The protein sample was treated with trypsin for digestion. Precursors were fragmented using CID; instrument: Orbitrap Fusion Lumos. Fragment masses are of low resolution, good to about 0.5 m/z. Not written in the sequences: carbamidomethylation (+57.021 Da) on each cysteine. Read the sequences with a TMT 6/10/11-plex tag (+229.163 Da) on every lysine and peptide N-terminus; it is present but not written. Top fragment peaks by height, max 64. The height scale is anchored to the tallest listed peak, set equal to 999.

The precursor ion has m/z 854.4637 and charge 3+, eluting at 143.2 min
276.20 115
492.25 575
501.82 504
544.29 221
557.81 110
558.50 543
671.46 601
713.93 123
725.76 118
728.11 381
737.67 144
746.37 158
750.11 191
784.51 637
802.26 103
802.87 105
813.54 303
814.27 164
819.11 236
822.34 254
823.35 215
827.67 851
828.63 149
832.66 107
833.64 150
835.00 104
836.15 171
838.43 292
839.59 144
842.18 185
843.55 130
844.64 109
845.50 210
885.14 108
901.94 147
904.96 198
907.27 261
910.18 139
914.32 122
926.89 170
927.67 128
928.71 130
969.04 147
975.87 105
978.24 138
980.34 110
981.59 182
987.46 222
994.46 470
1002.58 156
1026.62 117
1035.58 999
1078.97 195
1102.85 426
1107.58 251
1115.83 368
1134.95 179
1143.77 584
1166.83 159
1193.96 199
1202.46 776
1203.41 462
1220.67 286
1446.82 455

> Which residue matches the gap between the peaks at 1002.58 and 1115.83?
Taking the difference yields 113.25, in agreement with leucine or isoleucine (L/I), residue mass 113.08.

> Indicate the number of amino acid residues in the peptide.
20 residues long.

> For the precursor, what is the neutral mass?
From (m/z − 1.00728) × 3 we get 2560.369 Da.

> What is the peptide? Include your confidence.
QTEGKIPELLSGGSVDSETR 99%

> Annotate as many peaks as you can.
{"276.20": "y2", "492.25": "y4", "994.46": "y10", "1107.58": "y11", "1220.67": "y12", "1446.82": "y14", "987.46": "y17 2+", "1102.85": "y19 2+", "1002.58": "b5", "501.82": "b5 2+", "1115.83": "b6", "558.50": "b6 2+", "671.46": "b8 2+", "728.11": "b9 2+", "784.51": "b10 2+", "885.14": "b13 2+", "928.71": "b14 2+", "978.24": "b15 2+", "1035.58": "b16 2+", "1143.77": "b18 2+", "819.11": "b11-H2O 2+", "1026.62": "b16-H2O 2+"}

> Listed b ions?
b5, b6, b8, b9, b10, b13, b14, b15, b16 and b18.